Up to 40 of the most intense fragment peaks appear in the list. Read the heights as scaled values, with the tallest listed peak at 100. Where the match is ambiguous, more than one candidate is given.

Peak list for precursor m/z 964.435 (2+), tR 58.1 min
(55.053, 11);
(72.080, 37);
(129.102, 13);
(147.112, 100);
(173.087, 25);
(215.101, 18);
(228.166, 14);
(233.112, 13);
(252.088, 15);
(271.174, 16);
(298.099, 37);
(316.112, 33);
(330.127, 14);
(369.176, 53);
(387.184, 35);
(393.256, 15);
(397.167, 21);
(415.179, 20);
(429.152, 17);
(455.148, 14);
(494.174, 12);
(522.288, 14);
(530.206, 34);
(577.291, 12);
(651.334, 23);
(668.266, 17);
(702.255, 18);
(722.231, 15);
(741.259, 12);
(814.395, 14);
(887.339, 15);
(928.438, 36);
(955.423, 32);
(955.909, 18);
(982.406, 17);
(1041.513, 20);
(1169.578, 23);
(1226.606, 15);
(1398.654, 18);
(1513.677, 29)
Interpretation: EADVDGDGQINYEEFVK - 99%
Modifications: none; Theoretical neutral mass: 1926.8483 Da; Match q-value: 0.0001; From protein: Calmodulin-related protein (L484_022525, W9SI08); Residues: 128-144; Neutral mass: 1926.855 Da
Peaks accounted for:
imm V	72.080
y1-H2O	129.102
y1	147.112
internal DV	215.101
b3-H2O	298.099
b3	316.112
internal DVD	330.127
a4	387.184
y3	393.256
b4-H2O	397.167
b4	415.179
y4	522.288
b5	530.206
y5	651.334
b7	702.255
b8-H2O	741.259
y6	814.395
b9	887.339
y7	928.438
precursor-H2O++	955.423
precursor-NH3++	955.909
b10-H2O	982.406
y8	1041.513
y9	1169.578
y10	1226.606
y12	1398.654
y13	1513.677

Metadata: Organism(s): Morus alba. Sample conditions: material: suspension culture cells; extract: total protein, phenol extraction, tryptic digest. The enzyme used for digestion was trypsin. The measurements used 6550 iFunnel Q-TOF LC/MS as the mass spectrometer and CID for fragmentation.